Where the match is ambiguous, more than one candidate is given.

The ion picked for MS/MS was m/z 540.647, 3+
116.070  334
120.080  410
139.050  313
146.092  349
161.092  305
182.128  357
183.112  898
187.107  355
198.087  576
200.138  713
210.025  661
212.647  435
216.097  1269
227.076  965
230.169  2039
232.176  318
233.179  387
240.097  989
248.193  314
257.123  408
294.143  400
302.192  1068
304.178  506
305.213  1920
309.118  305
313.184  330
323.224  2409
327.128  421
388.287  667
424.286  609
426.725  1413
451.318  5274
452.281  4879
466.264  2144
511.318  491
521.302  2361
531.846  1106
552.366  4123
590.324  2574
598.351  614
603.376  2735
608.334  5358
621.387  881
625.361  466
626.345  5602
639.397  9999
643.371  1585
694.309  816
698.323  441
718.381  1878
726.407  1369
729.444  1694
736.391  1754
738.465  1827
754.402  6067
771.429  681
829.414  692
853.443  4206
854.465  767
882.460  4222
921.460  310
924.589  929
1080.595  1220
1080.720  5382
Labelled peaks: 451.318 (y1 +K[+304.2071]); 552.366 (y2 +T); 639.397 (y3 +S); 738.465 (y4 +V); 452.281 (b1 +[+304.2071]-F); 626.345 (b3 +SS); 754.402 (b4 +Q); 882.460 (b5 +Q); 621.387 (y3-H2O); 521.302 (b2-H2O); 608.334 (b3-H2O); 736.391 (b4-H2O); 424.286 (a1); 511.318 (a2); 598.351 (a3); 726.407 (a4); 854.465 (a5); 187.107 (internal VS); 198.087 (internal SQ-H2O); 216.097 (internal SQ); 257.123 (internal QQ); 120.080 (immonium F); 305.213 (whole tag)
Top hit: [+304.2071]-FSSQQVSTK[+304.2071]
Estimated confidence: 99%
Runners-up: none
PTMs: a TMTpro tag on the N-terminus and a TMTpro tag on K9 | Molecular formula: C59[13C]14H120N14[15N]4O22 | Theoretical neutral mass: 1618.9176 Da | Matched intensity: 57% | Bonds covered: 7 of 8

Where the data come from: Sample origin: Rattus norvegicus. Photo-proximity labeling with antibody-conjugated flavin photocatalysts was used in live primary rat neurons to biotinylate and recover proteins near the GluA1 subunit of AMPA receptors. Enriched proteins were quantified by TMT multiplexed proteomics to find interactors, leading to a calcium sensor involved in homeostatic plasticity. Conditions of this sample: material: primary neurons. For digestion, trypsin was used. Mass spectrometer: Orbitrap Exploris 480. These are deconvoluted peaks, so an ion of higher charge, the precursor included, can appear at its 1+ m/z.